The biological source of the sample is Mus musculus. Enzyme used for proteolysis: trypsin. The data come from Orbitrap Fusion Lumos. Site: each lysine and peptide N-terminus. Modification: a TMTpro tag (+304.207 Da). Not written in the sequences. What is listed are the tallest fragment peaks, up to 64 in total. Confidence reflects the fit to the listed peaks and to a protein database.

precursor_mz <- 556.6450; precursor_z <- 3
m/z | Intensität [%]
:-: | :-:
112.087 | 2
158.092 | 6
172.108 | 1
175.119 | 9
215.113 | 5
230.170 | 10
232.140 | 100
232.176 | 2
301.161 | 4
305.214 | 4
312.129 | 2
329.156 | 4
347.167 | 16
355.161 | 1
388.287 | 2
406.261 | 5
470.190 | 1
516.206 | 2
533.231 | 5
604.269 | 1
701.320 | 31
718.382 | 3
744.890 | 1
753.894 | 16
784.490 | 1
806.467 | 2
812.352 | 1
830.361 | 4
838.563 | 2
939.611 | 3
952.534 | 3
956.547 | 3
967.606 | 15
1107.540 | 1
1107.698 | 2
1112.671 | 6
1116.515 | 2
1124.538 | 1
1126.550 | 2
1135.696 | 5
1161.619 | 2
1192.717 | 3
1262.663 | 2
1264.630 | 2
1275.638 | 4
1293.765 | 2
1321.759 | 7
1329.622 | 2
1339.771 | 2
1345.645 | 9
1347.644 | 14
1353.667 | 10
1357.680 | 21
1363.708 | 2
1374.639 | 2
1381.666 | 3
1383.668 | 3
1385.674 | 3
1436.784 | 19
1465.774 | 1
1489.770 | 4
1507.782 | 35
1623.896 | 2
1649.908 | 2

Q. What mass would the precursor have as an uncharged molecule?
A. 1666.913 Da, where the mass equals 3 times (m/z − 1.00728).

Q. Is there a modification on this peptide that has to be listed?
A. Yes, deamidation on N8.

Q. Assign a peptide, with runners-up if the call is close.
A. TKEPAGEN(deam)GR
Reliability: 0.99

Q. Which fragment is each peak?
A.
Imm-R-NH3: 112.087
y1-NH3: 158.092
y1: 175.119
y2-NH3: 215.113
y2: 232.140
whole tag: 305.214
y3-H2O: 329.156
y3: 347.167
EPAG internal: 355.161
b1: 406.261
PAGEN(deam) internal: 470.190
y5-NH3: 516.206
y5: 533.231
y6: 604.269
y7: 701.320
y8-H2O: 812.352
y8: 830.361
b2: 838.563
a3: 939.611
b3: 967.606
a5: 1107.698
b5: 1135.696
b6: 1192.717
y9: 1262.663
a7: 1293.765
b7: 1321.759
b8: 1436.784